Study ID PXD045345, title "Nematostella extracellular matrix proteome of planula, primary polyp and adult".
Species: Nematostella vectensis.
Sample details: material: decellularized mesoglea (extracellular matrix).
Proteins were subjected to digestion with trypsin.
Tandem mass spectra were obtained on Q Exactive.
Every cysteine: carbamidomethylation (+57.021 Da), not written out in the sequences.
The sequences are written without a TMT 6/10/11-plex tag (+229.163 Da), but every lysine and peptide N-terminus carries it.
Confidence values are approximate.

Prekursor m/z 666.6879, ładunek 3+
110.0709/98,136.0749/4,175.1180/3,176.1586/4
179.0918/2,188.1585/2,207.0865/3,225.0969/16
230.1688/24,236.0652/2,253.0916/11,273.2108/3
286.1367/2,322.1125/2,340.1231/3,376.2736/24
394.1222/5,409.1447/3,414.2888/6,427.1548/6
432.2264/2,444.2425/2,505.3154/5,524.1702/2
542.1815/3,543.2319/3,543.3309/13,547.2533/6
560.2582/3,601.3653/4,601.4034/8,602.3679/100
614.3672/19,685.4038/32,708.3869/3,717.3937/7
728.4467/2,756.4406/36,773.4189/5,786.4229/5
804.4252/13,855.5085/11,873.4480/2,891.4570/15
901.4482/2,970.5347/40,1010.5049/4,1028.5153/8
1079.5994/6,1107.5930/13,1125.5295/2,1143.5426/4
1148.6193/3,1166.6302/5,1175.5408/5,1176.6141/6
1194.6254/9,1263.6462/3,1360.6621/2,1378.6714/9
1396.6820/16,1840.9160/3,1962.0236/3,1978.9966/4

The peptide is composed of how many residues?
Peptide length = 15 residues.

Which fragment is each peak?
376.2736	y1 +K
505.3154	y2 +E
602.3679	y3 +P
717.3937	y4 +D
804.4252	y5 +S
891.4570	y6 +S
1028.5153	y7 +H
1143.5426	y8 +D
414.2888	b2 +AL
543.3309	b3 +E
614.3672	b4 +A
685.4038	b5 +A
756.4406	b6 +A
855.5085	b7 +V
970.5347	b8 +D
1107.5930	b9 +H
1194.6254	b10 +S
1396.6820	b12 +SD
873.4480	y6-H2O
1010.5049	y7-H2O
1125.5295	y8-H2O
1176.6141	b10-H2O
1263.6462	b11-H2O
1378.6714	b12-H2O
273.2108	a1
728.4467	a6
1079.5994	a9
1166.6302	a10
207.0865	HS-H2O internal
225.0969	HS internal
253.0916	DH internal
286.1367	AVD internal
322.1125	DHS-H2O internal
340.1231	DHS internal
427.1548	DHSS internal
110.0709	immonium H
230.1688	whole tag

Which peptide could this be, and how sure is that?
ALEAAAVDHSSDPEK
Conf.: 0.99

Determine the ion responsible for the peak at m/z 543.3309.
The signal at m/z 543.3309 is annotated b3: the first 3 residues (ALE), charge 1+.